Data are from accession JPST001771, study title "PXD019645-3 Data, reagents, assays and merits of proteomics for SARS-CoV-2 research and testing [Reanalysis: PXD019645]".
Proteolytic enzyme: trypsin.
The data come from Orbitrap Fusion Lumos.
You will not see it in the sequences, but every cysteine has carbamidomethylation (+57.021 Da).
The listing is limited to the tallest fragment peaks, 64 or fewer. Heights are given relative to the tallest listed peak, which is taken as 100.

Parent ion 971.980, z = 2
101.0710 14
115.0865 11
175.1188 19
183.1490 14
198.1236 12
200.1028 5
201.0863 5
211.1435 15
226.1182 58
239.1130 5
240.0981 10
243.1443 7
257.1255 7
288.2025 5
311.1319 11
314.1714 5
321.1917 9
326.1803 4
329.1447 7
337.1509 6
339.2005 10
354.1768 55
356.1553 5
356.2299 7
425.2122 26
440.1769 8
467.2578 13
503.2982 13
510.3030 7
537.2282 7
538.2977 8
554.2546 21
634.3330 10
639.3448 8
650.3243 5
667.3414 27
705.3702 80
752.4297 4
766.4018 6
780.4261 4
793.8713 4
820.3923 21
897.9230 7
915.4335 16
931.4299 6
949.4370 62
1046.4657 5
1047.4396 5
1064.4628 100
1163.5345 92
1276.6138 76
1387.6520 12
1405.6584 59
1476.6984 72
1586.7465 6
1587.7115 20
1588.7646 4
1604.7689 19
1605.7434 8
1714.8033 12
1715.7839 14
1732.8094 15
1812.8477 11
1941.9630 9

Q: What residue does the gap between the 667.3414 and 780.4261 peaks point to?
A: The gap comes to 113.0847. The residue that fits is leucine or isoleucine (L/I), residue mass 113.0841.

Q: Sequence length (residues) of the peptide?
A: It contains 17 residues.

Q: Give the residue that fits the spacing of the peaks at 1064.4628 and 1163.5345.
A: Gap 99.0717: valine (V), residue mass 99.0684.

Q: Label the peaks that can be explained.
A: {"y1 +R": 175.12, "y2 +I": 288.20, "y4 +SQ": 503.30, "y5 +M": 634.33, "y6 +A": 705.37, "y7 +D": 820.39, "y8 +E": 949.44, "y9 +D": 1064.46, "y10 +V": 1163.53, "y11 +L": 1276.61, "y12 +E": 1405.66, "y13 +A": 1476.70, "y14 +Q": 1604.77, "y15 +Q": 1732.81, "y16 2+ +P": 915.43, "b2 +IP": 211.14, "b3 +Q": 339.20, "b4 +Q": 467.26, "b5 +A": 538.30, "b6 +E": 667.34, "b7 +L": 780.43, "y8-H2O": 931.43, "y9-H2O": 1046.47, "y9-NH3": 1047.44, "y12-H2O": 1387.65, "y14-H2O": 1586.75, "y14-NH3": 1587.71, "y14-H2O 2+": 793.87, "y15-H2O": 1714.80, "y15-NH3": 1715.78, "y16-NH3": 1812.85, "b3-H2O": 321.19, "a2": 183.15, "a5": 510.30, "a6": 639.34, "a7": 752.43, "internal-PQ-CO": 198.12, "internal-QA": 200.10, "internal-AE": 201.09, "internal-PQ": 226.12, "internal-QQ": 257.13, "internal-QAE-H2O": 311.13, "internal-AEL": 314.17, "internal-QAE": 329.14, "internal-PQQ": 354.18, "internal-PQQA": 425.21, "internal-PQQAE": 554.25, "imm(Q)": 101.07}

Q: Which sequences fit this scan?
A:
#1 IPQQAELVDEDAMSQIR, 99%

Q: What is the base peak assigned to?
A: m/z 1064.4628 is assigned as y9, that is, the last 9 residues (DEDAMSQIR), charge 1+.

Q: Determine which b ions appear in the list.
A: b2, b3, b4, b5, b6 and b7.